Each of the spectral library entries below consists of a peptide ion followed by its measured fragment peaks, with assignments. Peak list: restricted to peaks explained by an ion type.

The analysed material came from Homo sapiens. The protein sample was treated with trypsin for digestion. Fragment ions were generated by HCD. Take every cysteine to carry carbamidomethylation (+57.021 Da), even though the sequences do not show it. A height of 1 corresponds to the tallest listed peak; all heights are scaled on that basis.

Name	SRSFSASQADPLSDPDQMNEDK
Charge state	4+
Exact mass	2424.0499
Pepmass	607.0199
- (101.071,0.27) Q immonium
- (102.055,0.28) E immonium
- (104.053,0.31) M immonium
- (120.080,0.22) F immonium
- (129.102,0.34) y(1)-H2O
- (130.086,0.23) y(1)-NH3
- (147.112,0.41) y(1)
- (159.076,0.08) int. SA
- (173.128,0.21) int. LS-CO
- (183.149,0.60) int. PL-CO
- (185.092,0.27) int. DP-CO
- (198.087,0.08) int. SQ-H2O
- (201.123,0.30) int. LS
- (203.066,0.07) int. SD
- (211.144,0.29) int. PL
- (213.086,0.56) int. DP
- (216.097,0.23) int. SQ
- (244.092,0.13) int. DQ
- (262.139,0.48) y(2)
- (280.165,0.07) int. PLS-H2O
- (298.175,0.19) int. PLS
- (326.170,0.22) int. DPL
- (341.145,0.21) int. PDQ
- (353.166,0.13) b(7)-H2O++
- (362.173,0.16) b(7)++
- (373.170,0.22) y(3)-H2O
- (402.161,0.07) int. SQAD
- (413.202,0.74) int. DPLS
- (417.195,0.18) b(8)-H2O++
- (461.721,0.17) b(9)++
- (472.184,0.07) int. PDQM
- (478.236,0.14) b(4)
- (480.190,0.15) y(8)-NH3++
- (488.705,1.00) y(8)++
- (505.223,0.46) y(4)
- (510.225,0.18) b(10)-H2O++
- (519.232,0.14) b(10)++
- (547.264,0.07) b(5)-H2O
- (565.275,0.24) b(5)
- (567.757,0.07) b(11)++
- (636.316,0.77) b(6)
- (694.805,0.37) y(12)++
- (705.336,0.29) b(7)-H2O
- (723.338,0.38) b(7)
- (747.293,0.25) y(6)-NH3
- (764.320,0.25) y(6)
- (851.394,0.33) b(8)
- (879.341,0.34) y(7)
- (922.430,0.15) b(9)
- (959.379,0.07) y(8)-NH3
- (976.401,0.87) y(8)
- (1019.440,0.07) b(10)-H2O
- (1037.461,0.72) b(10)
- (1091.422,0.14) y(9)
- (1178.457,0.29) y(10)
Certainty: confident

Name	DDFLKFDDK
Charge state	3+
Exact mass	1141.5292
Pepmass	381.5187
- (120.082,1.00) F immonium
- (129.103,0.90) y(1)-H2O
- (130.087,0.21) y(1)-NH3
- (147.114,0.33) y(1)
- (203.068,0.23) a(2)
- (231.063,0.11) b(2)
- (235.109,0.08) int. DF-CO
- (242.187,0.06) int. LK
- (244.131,0.06) y(2)-H2O
- (245.115,0.11) y(2)-NH3
- (262.141,0.75) y(2)
- (263.104,0.07) int. DF
- (377.168,0.15) y(3)
- (391.200,0.21) int. KFD
- (504.284,0.13) int. DFLK
- (506.224,0.13) y(4)-H2O
- (524.237,0.53) y(4)
- (634.325,0.06) y(5)-H2O
- (652.333,0.22) y(5)
- (765.419,0.05) y(6)
Certainty: confident

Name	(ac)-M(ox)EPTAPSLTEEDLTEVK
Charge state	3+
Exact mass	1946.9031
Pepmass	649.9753
- (102.055,0.24) E immonium
- (104.053,0.05) M immonium
- (129.102,0.39) y(1)-H2O
- (130.086,0.22) y(1)-NH3
- (147.113,0.51) y(1)
- (162.058,0.07) a(1)
- (190.053,1.00) b(1)
- (246.181,0.08) y(2)
- (255.097,0.09) b(2)-CH4SO
- (298.174,0.05) int. PSL
- (319.093,0.06) b(2)
- (476.271,0.15) y(4)
- (499.182,0.05) b(4)-H2O
- (570.218,0.06) b(5)-H2O
- (589.353,0.06) y(5)
- (680.833,0.06) y(12)++
- (704.381,0.15) y(6)
- (815.408,0.07) y(15)++
- (833.411,0.23) y(7)
- (962.466,0.09) y(8)
- (1063.504,0.20) y(9)
- (1360.678,0.10) y(12)
Certainty: confident